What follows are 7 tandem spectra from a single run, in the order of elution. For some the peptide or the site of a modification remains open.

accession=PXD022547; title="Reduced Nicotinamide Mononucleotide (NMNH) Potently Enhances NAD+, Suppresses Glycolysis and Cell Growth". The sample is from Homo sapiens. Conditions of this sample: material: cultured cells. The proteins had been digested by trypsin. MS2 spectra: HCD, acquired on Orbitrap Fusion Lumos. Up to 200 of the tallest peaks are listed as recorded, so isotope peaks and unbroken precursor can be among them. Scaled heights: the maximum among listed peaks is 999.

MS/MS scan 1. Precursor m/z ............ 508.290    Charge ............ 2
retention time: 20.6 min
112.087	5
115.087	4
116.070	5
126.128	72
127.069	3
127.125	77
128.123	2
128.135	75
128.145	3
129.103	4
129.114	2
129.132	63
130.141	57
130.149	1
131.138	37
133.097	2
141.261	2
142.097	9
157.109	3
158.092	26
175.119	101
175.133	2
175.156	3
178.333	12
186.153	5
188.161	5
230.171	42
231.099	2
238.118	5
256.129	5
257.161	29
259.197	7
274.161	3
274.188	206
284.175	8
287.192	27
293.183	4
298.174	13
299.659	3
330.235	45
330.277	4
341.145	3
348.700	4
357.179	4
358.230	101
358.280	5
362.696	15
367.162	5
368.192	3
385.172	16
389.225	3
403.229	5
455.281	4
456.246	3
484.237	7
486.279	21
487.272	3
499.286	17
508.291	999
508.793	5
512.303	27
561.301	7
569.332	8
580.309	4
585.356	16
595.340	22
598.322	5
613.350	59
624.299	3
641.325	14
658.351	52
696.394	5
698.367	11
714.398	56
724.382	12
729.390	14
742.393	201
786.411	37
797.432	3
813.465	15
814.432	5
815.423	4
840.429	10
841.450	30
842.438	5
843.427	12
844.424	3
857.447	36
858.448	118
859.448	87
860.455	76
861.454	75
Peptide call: [TMT6plex]-GAPGTEVR (firm)
Mods: a TMT 6/10/11-plex tag on the N-terminus; Molecular formula: C40[13C]4H75N12[15N]O14
Assigned peaks: R-NH3 immonium at 112.09, reporter ion at 126.13, reporter ion at 127.13, reporter ion at 128.12, reporter ion at 128.14, R immonium at 129.11, reporter ion at 129.13, reporter ion at 130.14, reporter ion at 131.14, y1-H2O at 157.11, y1-NH3 at 158.09, y1 at 175.12, whole tag at 230.17, int. TE at 231.10, int. PGT-H2O at 238.12, int. PGT at 256.13, y2-NH3 at 257.16, a1 at 259.20, y2 at 274.19, b1 at 287.19, a2 at 330.24, b2 at 358.23, int. PGTE at 385.17, y3 at 403.23, b3 at 455.28, int. PGTEV at 484.24, prec-H2O^2 at 499.29, prec^2 at 508.29, prec^2 isotope at 508.79, b4 at 512.30, y5 at 561.30, a5 at 585.36, b5-H2O at 595.34, b5 at 613.35, y6-NH3 at 641.33, y6 at 658.35, a6 at 714.40, b6-H2O at 724.38, y7 at 729.39, b6 at 742.39

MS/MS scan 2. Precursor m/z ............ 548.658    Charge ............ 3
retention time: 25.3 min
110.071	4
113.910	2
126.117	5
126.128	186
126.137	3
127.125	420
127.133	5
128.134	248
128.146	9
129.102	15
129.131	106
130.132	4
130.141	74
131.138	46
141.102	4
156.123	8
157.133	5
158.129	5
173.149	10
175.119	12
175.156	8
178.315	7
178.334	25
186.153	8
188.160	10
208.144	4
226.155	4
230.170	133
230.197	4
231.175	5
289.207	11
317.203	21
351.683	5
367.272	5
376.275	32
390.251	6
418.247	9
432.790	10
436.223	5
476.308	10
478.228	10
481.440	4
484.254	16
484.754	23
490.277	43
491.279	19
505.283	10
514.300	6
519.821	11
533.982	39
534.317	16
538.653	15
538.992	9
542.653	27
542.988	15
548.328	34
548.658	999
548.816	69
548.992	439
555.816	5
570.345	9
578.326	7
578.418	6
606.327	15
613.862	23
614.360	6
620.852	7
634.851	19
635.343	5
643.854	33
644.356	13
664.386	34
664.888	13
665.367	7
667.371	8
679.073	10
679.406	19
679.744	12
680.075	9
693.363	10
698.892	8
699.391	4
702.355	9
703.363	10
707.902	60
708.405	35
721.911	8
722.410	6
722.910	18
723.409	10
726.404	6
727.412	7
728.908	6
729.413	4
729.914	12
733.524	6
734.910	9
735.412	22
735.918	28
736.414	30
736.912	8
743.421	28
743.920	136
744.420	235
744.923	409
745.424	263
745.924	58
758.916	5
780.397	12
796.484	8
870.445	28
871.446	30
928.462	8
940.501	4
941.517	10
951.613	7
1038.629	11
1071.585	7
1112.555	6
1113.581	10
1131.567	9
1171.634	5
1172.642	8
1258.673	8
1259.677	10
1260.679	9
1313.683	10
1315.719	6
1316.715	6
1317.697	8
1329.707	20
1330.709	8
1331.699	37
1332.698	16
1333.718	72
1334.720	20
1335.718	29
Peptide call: [TMT6plex]-STSTSSMK[TMT6plex]K[TMT6plex] (good)
Mods: a TMT 6/10/11-plex tag on the N-terminus, a TMT 6/10/11-plex tag on K8 and a TMT 6/10/11-plex tag on K9; Molecular formula: C61[13C]12H129N14[15N]3O22S
Assigned peaks: reporter ion at 126.12, reporter ion at 126.13, reporter ion at 126.14, reporter ion at 127.13, reporter ion at 127.13, reporter ion at 128.13, reporter ion at 129.13, reporter ion at 130.13, reporter ion at 130.14, reporter ion at 131.14, whole tag at 230.17, whole tag isotope at 231.18, a1 at 289.21, b1 at 317.20, y2^2 at 367.27, y1 at 376.28, a2 at 390.25, b2 at 418.25, y3^2 at 432.79, y4^2 at 476.31, b3 at 505.28, y5^2 at 519.82, prec-H2O^3 at 542.65, prec-H2O^3 isotope at 542.99, prec^3 at 548.66, prec^3 isotope at 548.99, y6^2 at 570.35, b4 at 606.33, y7^2 at 613.86, y7^2 isotope at 614.36, b8^2 at 634.85, y8^2 at 664.39, y8^2 isotope at 664.89, a5 at 665.37, b5 at 693.36, y2 at 733.52, b6 at 780.40, y4 at 951.61, y5 at 1038.63

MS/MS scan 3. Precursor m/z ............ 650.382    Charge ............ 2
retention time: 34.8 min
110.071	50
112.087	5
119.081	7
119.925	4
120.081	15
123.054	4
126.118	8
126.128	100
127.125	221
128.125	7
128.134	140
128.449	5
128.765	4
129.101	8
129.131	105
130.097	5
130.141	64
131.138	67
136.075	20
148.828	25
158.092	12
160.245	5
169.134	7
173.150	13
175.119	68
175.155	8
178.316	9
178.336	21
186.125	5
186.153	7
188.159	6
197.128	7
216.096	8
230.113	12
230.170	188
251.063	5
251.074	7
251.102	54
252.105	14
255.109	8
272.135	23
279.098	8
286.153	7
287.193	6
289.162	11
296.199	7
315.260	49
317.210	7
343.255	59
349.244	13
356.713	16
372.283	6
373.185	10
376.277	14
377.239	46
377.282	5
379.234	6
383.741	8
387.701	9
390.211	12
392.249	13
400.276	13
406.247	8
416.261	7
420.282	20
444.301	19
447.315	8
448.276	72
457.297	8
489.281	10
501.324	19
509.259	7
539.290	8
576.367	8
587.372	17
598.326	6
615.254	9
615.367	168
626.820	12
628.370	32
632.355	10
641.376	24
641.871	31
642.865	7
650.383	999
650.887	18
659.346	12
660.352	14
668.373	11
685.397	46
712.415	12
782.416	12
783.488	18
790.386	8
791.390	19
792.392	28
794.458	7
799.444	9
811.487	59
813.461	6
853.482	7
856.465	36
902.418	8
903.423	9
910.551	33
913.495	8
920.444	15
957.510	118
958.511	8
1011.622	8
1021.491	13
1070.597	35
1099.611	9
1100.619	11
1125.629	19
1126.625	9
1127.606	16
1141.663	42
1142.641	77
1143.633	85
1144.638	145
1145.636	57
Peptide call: [TMT6plex]-ITGNPVVTNR (firm)
Mods: a TMT 6/10/11-plex tag on the N-terminus; Molecular formula: C53[13C]4H99N16[15N]O17
Assigned peaks: R-NH3 immonium at 112.09, reporter ion at 126.12, reporter ion at 126.13, reporter ion at 127.13, reporter ion at 128.13, reporter ion at 128.13, reporter ion at 129.13, reporter ion at 130.14, reporter ion at 131.14, y1-NH3 at 158.09, y1 at 175.12, whole tag at 230.17, y2-NH3 at 272.14, y2 at 289.16, int. PVV at 296.20, a1 at 315.26, b1 at 343.26, y3-NH3 at 373.19, y3 at 390.21, b2 at 444.30, y4 at 489.28, b3 at 501.32, a4 at 587.37, b4 at 615.37, prec-H2O^2 at 641.38, prec-NH3^2 at 641.87, prec^2 at 650.38, prec^2 isotope at 650.89, y6-NH3 at 668.37, y6 at 685.40, b5 at 712.42, y7-NH3 at 782.42, a6 at 783.49, b6-NH3 at 794.46, y7 at 799.44, b6 at 811.49, y8 at 856.47, b7 at 910.55, y9 at 957.51, y9 isotope at 958.51

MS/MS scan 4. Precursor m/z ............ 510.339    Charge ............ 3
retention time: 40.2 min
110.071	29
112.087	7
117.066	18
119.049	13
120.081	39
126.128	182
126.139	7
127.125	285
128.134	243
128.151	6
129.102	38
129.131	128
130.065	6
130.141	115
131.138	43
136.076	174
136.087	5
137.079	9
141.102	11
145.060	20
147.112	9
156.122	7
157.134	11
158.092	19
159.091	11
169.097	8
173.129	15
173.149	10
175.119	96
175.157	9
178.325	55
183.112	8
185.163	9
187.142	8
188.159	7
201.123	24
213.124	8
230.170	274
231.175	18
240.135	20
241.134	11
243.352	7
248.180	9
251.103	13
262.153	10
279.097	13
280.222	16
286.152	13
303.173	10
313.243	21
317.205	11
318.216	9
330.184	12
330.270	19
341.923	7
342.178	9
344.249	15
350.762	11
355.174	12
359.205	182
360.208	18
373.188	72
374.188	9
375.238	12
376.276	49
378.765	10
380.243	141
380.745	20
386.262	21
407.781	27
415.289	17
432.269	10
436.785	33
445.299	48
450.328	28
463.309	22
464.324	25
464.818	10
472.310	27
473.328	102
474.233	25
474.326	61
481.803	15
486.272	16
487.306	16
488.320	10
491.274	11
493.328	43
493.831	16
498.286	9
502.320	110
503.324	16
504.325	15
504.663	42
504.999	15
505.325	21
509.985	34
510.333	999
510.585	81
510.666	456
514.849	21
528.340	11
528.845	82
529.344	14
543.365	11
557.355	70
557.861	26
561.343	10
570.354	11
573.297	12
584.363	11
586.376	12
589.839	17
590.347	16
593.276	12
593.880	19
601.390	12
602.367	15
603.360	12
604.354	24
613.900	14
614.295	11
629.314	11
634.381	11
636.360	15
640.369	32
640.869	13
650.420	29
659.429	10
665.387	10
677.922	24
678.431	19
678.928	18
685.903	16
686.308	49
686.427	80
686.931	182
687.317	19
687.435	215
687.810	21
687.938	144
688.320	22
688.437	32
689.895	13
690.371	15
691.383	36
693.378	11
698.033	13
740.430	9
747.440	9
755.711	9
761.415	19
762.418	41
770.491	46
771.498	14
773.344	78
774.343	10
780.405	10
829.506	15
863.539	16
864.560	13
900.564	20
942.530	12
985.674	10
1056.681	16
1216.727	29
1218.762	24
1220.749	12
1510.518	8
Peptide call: [TMT6plex]-LK[TMT6plex]NLEPK[TMT6plex] (tentative); [TMT6plex]-IK[TMT6plex]NLEPK[TMT6plex] (tentative)
These differ only by I and L, which have the same mass.
Assigned peaks (top candidate): reporter ion at 126.13, reporter ion at 127.13, reporter ion at 128.13, reporter ion at 129.13, reporter ion at 130.14, reporter ion at 131.14, whole tag at 230.17, whole tag isotope at 231.18, b2^2 at 350.76, y1 at 376.28, b3^2 at 407.78, b4^2 at 464.32, y2 at 473.33, prec-NH3^3 at 504.66, prec-NH3^3 isotope at 505.00, b5^2 at 528.85, b5^2 isotope at 529.34, y3-H2O at 584.36, y6^2 at 593.88, y3 at 602.37, y5 at 829.51, b5 at 1056.68

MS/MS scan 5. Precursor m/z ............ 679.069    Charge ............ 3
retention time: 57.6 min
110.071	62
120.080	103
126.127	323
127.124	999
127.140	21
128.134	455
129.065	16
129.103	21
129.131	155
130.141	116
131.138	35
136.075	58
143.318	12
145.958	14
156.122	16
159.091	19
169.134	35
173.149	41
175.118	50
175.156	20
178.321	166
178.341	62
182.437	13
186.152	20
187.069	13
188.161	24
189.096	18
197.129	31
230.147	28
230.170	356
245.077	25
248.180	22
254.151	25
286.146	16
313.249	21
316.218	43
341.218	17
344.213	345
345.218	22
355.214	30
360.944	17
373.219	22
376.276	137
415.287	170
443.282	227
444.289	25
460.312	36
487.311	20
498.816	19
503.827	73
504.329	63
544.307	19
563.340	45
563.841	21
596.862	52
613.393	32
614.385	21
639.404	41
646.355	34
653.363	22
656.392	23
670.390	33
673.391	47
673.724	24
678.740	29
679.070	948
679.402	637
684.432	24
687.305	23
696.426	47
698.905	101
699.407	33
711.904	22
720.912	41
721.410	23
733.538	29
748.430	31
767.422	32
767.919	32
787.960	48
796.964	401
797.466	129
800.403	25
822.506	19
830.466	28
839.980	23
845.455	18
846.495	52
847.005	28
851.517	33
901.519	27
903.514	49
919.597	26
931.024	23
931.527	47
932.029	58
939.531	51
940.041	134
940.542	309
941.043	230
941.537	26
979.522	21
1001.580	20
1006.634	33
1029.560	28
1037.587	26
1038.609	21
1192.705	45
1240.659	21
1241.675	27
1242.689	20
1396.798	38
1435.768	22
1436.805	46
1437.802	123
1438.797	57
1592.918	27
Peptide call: [TMT6plex]-NVPVGFGESWK[TMT6plex]K[TMT6plex] (firm)
Mods: a TMT 6/10/11-plex tag on the N-terminus, a TMT 6/10/11-plex tag on K11 and a TMT 6/10/11-plex tag on K12; Molecular formula: C87[13C]12H154N19[15N]3O23
Assigned peaks: F immonium at 120.08, reporter ion at 126.13, reporter ion at 127.12, reporter ion at 128.13, reporter ion at 129.13, reporter ion at 130.14, reporter ion at 131.14, W immonium at 159.09, int. VP-CO at 169.13, int. VP at 197.13, whole tag at 230.17, int. PVG at 254.15, a1 at 316.22, b1 at 344.21, b1 isotope at 345.22, y1 at 376.28, a2 at 415.29, b2 at 443.28, b2 isotope at 444.29, y3^2 at 460.31, y4^2 at 503.83, y4^2 isotope at 504.33, y6^2 at 596.86, b4 at 639.40, y7^2 at 670.39, prec-NH3^3 at 673.39, prec-NH3^3 isotope at 673.72, prec^3 at 679.07, prec^3 isotope at 679.40, b5 at 696.43, y8^2 at 698.91, y8^2 isotope at 699.41, y2 at 733.54, y9^2 at 748.43, y10-H2O^2 at 787.96, y10^2 at 796.96, y10^2 isotope at 797.47, b11^2 at 830.47, y11^2 at 846.50, y4 at 1006.63, b8 at 1029.56, y6 at 1192.71, y8 at 1396.80, y10 at 1592.92

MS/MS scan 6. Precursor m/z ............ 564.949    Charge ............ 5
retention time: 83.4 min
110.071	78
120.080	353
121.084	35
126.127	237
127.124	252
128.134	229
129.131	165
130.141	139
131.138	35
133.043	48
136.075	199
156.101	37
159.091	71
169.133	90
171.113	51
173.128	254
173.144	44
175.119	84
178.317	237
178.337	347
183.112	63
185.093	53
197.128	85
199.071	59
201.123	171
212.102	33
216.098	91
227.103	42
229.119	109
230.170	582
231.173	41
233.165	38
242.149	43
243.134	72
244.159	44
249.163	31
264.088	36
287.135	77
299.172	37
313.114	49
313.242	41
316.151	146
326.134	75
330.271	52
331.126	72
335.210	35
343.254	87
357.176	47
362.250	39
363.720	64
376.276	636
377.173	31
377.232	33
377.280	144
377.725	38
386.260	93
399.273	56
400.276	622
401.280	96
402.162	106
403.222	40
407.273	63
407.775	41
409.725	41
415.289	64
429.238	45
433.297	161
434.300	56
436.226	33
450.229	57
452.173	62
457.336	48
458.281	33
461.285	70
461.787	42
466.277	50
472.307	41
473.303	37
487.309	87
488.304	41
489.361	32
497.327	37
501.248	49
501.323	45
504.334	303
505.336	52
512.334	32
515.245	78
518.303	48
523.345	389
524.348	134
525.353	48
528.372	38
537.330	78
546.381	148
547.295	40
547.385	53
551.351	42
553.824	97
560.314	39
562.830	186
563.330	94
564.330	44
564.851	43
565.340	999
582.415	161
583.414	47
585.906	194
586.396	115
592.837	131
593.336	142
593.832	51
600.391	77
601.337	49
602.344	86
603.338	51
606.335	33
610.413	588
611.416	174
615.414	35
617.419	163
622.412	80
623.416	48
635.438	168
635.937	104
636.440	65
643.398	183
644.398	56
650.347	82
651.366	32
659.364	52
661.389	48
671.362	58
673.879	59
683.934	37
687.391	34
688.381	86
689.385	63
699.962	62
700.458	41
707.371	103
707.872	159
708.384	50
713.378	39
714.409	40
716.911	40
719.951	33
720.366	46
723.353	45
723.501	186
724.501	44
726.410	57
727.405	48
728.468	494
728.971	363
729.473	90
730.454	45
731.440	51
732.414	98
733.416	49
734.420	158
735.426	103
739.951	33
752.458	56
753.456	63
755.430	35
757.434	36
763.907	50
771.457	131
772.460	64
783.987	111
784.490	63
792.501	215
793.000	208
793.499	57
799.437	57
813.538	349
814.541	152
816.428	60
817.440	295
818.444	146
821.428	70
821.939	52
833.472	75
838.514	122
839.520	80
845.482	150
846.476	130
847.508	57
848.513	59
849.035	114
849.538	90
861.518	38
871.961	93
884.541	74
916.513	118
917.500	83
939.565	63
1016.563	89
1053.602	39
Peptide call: [TMT6plex]-IGPILDTNALQGEVK[TMT6plex]PVLQK[TMT6plex] (firm)
Mods: a TMT 6/10/11-plex tag on the N-terminus, a TMT 6/10/11-plex tag on K15 and a TMT 6/10/11-plex tag on K20; Molecular formula: C120[13C]12H225N28[15N]3O35
Assigned peaks: reporter ion at 126.13, reporter ion at 127.12, reporter ion at 128.13, reporter ion at 129.13, reporter ion at 130.14, reporter ion at 131.14, whole tag at 230.17, whole tag isotope at 231.17, y2-NH3^2 at 244.16, int. TNA at 287.14, int. NAL at 299.17, int. DTN-H2O at 313.11, int. DTN at 331.13, b1 at 343.25, y1 at 376.28, y1 isotope at 377.28, b2 at 400.28, b2 isotope at 401.28, int. DTNA at 402.16, y5^2 at 407.27, y5^2 isotope at 407.78, y2-NH3 at 487.31, b3 at 497.33, y2 at 504.33, y2 isotope at 505.34, a4 at 582.42, a4 isotope at 583.41, y6^2 at 585.91, y3-NH3 at 600.39, b4 at 610.41, b4 isotope at 611.42, y3 at 617.42, y7^2 at 635.44, y7^2 isotope at 635.94, y7^2 2nd isotope at 636.44, int. GEVK[TMT6plex] at 643.40, int. GEVK[TMT6plex] isotope at 644.40, y8^2 at 699.96, y8^2 isotope at 700.46, y9-NH3^2 at 719.95, b5 at 723.50, b5 isotope at 724.50, y9^2 at 728.47, y9^2 isotope at 728.97, y9^2 2nd isotope at 729.47, y10-NH3^2 at 783.99, y10-NH3^2 isotope at 784.49, y10^2 at 792.50, y10^2 isotope at 793.00, y10^2 2nd isotope at 793.50, y5 at 813.54, y5 isotope at 814.54, b6 at 838.51, b6 isotope at 839.52, y11^2 at 849.04, y11^2 isotope at 849.54, b7 at 939.57, b8 at 1053.60

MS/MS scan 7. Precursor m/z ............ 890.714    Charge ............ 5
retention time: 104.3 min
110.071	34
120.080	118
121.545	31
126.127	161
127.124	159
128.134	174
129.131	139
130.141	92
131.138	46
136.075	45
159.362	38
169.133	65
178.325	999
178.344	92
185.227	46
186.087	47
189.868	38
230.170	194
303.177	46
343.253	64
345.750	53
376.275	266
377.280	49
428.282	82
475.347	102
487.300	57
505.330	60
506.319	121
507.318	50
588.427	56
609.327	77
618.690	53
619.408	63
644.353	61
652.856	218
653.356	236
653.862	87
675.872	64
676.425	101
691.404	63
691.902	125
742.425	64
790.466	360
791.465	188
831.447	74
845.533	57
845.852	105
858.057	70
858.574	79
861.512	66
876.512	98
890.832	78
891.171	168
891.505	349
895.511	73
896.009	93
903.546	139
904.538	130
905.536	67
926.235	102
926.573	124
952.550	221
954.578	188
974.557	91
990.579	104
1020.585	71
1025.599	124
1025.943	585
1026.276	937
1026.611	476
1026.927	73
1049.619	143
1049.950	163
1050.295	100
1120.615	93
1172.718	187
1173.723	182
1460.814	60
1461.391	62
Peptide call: [TMT6plex]-LYIGNLSENAAPSDLESIFK[TMT6plex]DAK[TMT6plex]IPVSGPFLVK[TMT6plex] (good)
Mods: a TMT 6/10/11-plex tag on the N-terminus, a TMT 6/10/11-plex tag on K20, a TMT 6/10/11-plex tag on K23 and a TMT 6/10/11-plex tag on K33; Molecular formula: C195[13C]16H338N42[15N]4O57
Assigned peaks: F immonium at 120.08, reporter ion at 126.13, reporter ion at 127.12, reporter ion at 128.13, reporter ion at 129.13, reporter ion at 130.14, reporter ion at 131.14, Y immonium at 136.08, whole tag at 230.17, b1 at 343.25, y1 at 376.28, y1 isotope at 377.28, y2 at 475.35, b2 at 506.32, b2 isotope at 507.32, y3 at 588.43, b3 at 619.41, b4 at 676.43, b5 at 790.47, b5 isotope at 791.47, b6 at 903.55, b7 at 990.58, y22^3 at 1025.60, y9 at 1172.72, y9 isotope at 1173.72